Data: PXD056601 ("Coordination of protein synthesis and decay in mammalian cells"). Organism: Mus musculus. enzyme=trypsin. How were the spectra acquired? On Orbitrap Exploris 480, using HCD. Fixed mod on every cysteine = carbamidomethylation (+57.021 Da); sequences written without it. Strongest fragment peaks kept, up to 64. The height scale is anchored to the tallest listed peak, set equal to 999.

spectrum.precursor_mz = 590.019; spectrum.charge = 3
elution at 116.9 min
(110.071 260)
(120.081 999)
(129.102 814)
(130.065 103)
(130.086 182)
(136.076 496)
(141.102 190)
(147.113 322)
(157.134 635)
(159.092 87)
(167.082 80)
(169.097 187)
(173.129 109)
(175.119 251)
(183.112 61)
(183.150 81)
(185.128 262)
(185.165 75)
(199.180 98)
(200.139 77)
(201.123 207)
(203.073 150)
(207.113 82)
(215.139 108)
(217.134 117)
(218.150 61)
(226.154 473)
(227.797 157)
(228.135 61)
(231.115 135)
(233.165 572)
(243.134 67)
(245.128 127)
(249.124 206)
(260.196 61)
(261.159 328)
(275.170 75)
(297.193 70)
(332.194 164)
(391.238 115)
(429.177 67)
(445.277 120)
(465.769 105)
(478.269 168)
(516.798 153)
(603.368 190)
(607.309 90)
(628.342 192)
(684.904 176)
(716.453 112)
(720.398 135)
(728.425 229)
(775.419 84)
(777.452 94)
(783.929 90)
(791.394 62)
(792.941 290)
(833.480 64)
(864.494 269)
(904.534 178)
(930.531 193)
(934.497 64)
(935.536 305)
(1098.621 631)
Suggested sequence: IFLAPKPAPLLESPFK [near certain]
PTMs: none
Elemental formula: C88H138N18O20
Share of listed intensity explained: 38%
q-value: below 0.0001
Protein: AP-3 complex subunit beta-1 (Ap3b1, Q9Z1T1)
Peaks accounted for: {"imm. F": 120.081, "y1-H2O": 129.102, "y1-NH3": 130.086, "y1": 147.113, "a2": 233.165, "b2": 261.159, "internal-APK": 297.193, "y3": 391.238, "b4": 445.277, "y8(2+)": 465.769, "y4": 478.269, "y5": 607.309, "y6": 720.398, "y7": 833.480, "y8": 930.531, "y10": 1098.621}